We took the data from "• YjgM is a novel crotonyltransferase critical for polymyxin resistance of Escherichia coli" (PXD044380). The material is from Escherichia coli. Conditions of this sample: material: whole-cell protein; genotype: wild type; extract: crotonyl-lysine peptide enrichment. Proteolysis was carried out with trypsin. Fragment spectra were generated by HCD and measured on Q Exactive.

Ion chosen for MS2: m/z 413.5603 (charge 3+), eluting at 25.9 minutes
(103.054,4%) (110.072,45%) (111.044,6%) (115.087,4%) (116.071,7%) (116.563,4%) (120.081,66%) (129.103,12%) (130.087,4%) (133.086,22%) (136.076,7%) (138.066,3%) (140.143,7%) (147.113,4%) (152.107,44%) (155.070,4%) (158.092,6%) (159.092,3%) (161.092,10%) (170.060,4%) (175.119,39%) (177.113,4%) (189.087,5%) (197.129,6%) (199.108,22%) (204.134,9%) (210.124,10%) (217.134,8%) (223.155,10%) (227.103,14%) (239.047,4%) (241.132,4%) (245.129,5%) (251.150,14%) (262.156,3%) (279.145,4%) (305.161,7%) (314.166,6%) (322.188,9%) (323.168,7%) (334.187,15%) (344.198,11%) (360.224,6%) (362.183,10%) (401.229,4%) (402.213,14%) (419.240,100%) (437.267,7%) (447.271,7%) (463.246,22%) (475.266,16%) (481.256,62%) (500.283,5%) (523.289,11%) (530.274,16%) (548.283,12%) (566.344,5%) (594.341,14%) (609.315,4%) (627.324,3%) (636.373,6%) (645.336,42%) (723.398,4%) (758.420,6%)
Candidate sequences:
1. FK(cr)HLPEPFR, probability 0.90
Calculated mass: 1237.6608 Da
Precursor error: -1.4 ppm
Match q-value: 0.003
Protein match: Tryptophanase (tnaA, Q8XB34)
Termini: one end was not made by the enzyme
Order taken from the database: F1-K2
Ions assigned: H immonium (110.072), F immonium (120.081), y1-NH3 (158.092), y1 (175.119), internal PE-CO (199.108), y3^2 (210.124), internal PF-CO (217.134), internal HL-CO (223.155), internal PE (227.103), b3^2 (241.132), internal PF (245.129), internal HL (251.150), y2-NH3 (305.161), y5-H2O^2 (314.166), y2 (322.188), y5^2 (323.168), internal K(cr)H (334.187), b2 (344.198), y3-H2O (401.229), y3-NH3 (402.213), y3 (419.240), internal K(cr)HL (447.271), b3-H2O (463.246), b3 (481.256), y4-H2O (530.274), y4 (548.283), a4 (566.344), b4 (594.341), y5-H2O (627.324), y5 (645.336), y6 (758.420)